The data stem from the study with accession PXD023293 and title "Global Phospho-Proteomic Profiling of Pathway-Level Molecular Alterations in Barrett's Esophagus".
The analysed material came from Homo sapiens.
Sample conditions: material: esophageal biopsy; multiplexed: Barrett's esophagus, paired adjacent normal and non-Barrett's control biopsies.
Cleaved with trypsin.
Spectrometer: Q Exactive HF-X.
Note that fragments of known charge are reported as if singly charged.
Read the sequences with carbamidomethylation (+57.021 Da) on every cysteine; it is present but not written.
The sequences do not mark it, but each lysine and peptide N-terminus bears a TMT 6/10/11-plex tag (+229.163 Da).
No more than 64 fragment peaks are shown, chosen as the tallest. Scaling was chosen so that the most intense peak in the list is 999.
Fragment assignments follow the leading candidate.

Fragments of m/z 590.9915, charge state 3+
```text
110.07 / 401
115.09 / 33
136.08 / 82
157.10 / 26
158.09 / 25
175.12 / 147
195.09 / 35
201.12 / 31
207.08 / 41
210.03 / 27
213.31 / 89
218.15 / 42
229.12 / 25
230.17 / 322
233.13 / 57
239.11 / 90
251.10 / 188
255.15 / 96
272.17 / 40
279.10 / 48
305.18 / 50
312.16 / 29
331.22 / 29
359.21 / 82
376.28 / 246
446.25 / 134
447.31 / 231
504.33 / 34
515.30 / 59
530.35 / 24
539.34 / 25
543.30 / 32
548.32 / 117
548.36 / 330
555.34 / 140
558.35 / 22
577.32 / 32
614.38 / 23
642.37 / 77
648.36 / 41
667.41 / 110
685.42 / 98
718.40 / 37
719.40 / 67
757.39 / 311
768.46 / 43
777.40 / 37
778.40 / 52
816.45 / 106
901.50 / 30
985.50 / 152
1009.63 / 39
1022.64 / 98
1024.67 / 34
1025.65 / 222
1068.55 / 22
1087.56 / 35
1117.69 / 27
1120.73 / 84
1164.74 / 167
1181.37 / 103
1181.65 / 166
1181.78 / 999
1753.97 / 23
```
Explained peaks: 376.28 = y1 +K | 447.31 = y2 +A | 548.36 = y3 +T | 685.42 = y4 +H | 901.50 = y6 +DT | 359.21 = b1 +Q[Deamidated] | 446.25 = b2 +S | 543.30 = b3 +P | 642.37 = b4 +V | 757.39 = b5 +D | 985.50 = b7 +ID | 530.35 = y3-18 | 667.41 = y4-18 | 768.46 = y5-18 | 1068.55 = b8-18 | 331.22 = a1 | 515.30 = a3 | 614.38 = a4 | 312.16 = int(PVD) | 110.07 = imm. H | 230.17 = cleaved tag
Peptide matches:
1. Q[Deamidated]SPVDIDTHTAK, 0.99
Chemical formula: C71[13C]8H129N17[15N]2O26
Calculated monoisotopic mass: 1769.9565 Da
Precursor error: -2.2 ppm
Intensity explained: 42%
Bond coverage: 11 of 11
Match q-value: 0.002